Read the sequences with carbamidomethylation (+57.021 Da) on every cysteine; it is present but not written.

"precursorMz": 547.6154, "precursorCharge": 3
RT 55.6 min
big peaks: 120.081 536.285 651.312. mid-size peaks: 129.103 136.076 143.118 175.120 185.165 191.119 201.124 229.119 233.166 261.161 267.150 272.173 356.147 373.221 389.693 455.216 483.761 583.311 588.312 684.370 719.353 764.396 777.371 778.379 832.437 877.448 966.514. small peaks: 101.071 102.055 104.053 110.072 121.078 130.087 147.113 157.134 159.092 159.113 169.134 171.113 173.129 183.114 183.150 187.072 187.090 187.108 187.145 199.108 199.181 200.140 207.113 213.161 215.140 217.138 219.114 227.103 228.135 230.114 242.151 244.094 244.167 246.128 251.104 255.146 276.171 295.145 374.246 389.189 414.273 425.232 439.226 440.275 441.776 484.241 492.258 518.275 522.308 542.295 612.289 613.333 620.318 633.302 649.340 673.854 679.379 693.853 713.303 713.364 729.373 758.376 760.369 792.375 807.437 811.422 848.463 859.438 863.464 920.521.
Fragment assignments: y1 +R = 175.120; y2 +P = 272.173; y3 +T = 373.221; y4 +Y = 536.285; y5 +D = 651.312; y6 +L = 764.396; y7 +V = 863.464; y11 2+ = 673.854; b2 +FF = 295.145; b5 +KPE = 649.340; b6 +E = 778.379; b6 2+ = 389.693; b7 +V = 877.448; b7 2+ = 439.226; y2-NH3 = 255.146; y4-H2O = 518.275; y5-H2O = 633.302; b6-H2O = 760.369; b7-H2O = 859.438; a2 = 267.150; int(TP-CO) = 171.113; int(VL-CO) = 185.165; int(TP) = 199.108; int(EV-CO) = 201.124; int(VL) = 213.161; int(PE) = 227.103; int(EV) = 229.119; int(FK) = 276.171; int(PEE) = 356.147; int(PEEV) = 455.216; int(KPEE) = 484.241; E immonium = 102.055; F immonium = 120.081; Y immonium = 136.076
First choice: FFKPEEVLDYTPR [99%]
Modifications: none; Molecular formula: C78H113N17O22; Mass error: -0.1 ppm; Intensity explained: 55%; Observed mass: 1639.824 Da; Residues the ladder does not order: K3-E5

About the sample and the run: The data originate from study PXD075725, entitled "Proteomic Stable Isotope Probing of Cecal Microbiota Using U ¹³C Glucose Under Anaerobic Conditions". The sample: organism: mouse cecal microbiota; treatment: 100% U-13C glucose labelling; medium: deoxygenated M9 medium with 0.3 g/L sodium thioglycolate; setting: anaerobic incubation. The enzyme used for digestion was trypsin. Fragmentation by HCD; spectra measured on Orbitrap Fusion Lumos.